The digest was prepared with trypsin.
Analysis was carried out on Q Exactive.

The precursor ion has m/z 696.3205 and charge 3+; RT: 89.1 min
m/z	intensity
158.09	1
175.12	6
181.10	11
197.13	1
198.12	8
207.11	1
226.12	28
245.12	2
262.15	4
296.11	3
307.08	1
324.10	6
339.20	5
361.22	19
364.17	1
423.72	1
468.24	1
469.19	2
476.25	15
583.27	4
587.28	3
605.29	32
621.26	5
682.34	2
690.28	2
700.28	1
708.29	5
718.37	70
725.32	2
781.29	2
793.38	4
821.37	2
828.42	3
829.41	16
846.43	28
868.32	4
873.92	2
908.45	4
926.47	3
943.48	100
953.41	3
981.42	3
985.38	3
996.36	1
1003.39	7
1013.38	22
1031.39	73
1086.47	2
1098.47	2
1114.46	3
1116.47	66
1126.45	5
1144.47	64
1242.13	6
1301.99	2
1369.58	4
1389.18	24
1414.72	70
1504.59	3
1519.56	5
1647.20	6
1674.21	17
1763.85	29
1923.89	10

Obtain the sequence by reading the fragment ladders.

Converting the precursor at m/z 696.3205 (3+) to neutral mass gives 2085.940 Da.

y-ion series, C-terminus onward, starting at 19.018 (water plus a proton):
y1 175.12: +156.10 = R
y2 262.15: +87.03 = S
y3 361.22: +99.07 = V
y4 476.25: +115.03 = D
y5 605.29: +129.04 = E
y6 718.37: +113.08 = L/I
y7 846.43: +128.06 = Q
y8 943.48: +97.05 = P
y ion 1763.85: +820.37 = a gap of unknown composition
y ion 1923.89: +160.04 = C(+57.02)
Difference between MH+ and the last y ion: 163.06 = Y

The b series goes from the N-terminus, and its starting value is a proton (1.007):
b2 324.10: +323.09 = possibly C(+57.02) + Y
b ion 700.28: +376.18 = a gap of unknown composition
b ion 1031.39: +331.11 = a gap of unknown composition
b ion 1144.47: +113.08 = L/I
b ion 1369.58: +225.11 = possibly P + Q

The steps fix YC[+57.0215]<gap 376.18><gap 331.11>LPQLEDVSR, where a mass stands for residues that they leave open. Mass does not tell L from I, so L stands for either.

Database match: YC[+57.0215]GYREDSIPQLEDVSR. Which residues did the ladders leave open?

The gap of 376.18 is GYR, calculated 376.186.
The gap of 331.11 is EDS, calculated 331.102.
Its calculated mass is 2085.943 Da, and the precursor gives 2085.940.

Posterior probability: 99%
Ions assigned: 943.48 [y(8)] | 1031.39 [b(8)] | 718.37 [y(6)] | 1116.47 [a(9)] | 1144.47 [b(9)] | 605.29 [y(5)] | 1763.85 [y(15)] | 226.12 [int PQ] | 846.43 [y(7)] | 1013.38 [b(8)-18] | 361.22 [y(3)] | 829.41 [y(7)-17] | 476.25 [y(4)] | 1923.89 [y(16)] | 198.12 [int PQ-28] | 1003.39 [a(8)] | 324.10 [b(2)] | 175.12 [y(1)] | 1126.45 [b(9)-18] | 339.20 [int IPQ] | 621.26 [b(10)^2] | 262.15 [y(2)] | 1369.58 [b(11)] | 583.27 [int PQLED] | 828.42 [y(7)-18] | 587.28 [y(5)-18] | 296.11 [a(2)] | 245.12 [y(2)-17] | 873.92 [y(15)-17^2] | 468.24 [int PQLE] | 700.28 [b(5)] | 423.72 [y(7)^2] | 158.09 [y(1)-17]